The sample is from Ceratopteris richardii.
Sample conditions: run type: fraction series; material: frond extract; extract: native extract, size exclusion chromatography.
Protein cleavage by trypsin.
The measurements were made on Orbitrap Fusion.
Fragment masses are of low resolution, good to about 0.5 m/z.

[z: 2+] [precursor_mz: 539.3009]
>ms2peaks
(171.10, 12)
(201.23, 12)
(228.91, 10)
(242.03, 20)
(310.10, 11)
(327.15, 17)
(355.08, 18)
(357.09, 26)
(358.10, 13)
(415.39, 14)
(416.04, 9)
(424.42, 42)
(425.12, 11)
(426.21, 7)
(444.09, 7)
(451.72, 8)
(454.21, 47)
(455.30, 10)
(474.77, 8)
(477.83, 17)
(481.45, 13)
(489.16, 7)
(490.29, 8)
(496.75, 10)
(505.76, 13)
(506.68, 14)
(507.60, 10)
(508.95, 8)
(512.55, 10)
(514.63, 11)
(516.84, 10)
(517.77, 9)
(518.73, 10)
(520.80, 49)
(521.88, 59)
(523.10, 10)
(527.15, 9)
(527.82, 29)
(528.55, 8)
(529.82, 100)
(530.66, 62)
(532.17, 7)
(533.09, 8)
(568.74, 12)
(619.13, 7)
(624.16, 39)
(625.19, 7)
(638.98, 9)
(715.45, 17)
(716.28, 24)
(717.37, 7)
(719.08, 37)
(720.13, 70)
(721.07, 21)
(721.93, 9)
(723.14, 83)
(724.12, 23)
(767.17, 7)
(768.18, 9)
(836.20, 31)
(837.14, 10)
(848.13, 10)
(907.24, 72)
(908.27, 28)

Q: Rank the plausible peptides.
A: VAALVNEAYK
Confidence in the match: very high

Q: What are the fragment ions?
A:
y2: 310.10
y5: 624.16
y6: 723.14
y7: 836.20
y8: 907.24
b2: 171.10
b3: 242.03
b4: 355.08
b5: 454.21
b8: 768.18
a4: 327.15
parent-H2O²⁺: 529.82
b5 isotope: 455.30
y5 isotope: 625.19
y6 isotope: 724.12
y7 isotope: 837.14
y8 isotope: 908.27

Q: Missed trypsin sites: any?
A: Count: 0.

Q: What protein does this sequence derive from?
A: Nucleoid-associated protein (KP509_35G009300, A0A8T2QEH2), residues 146 to 155.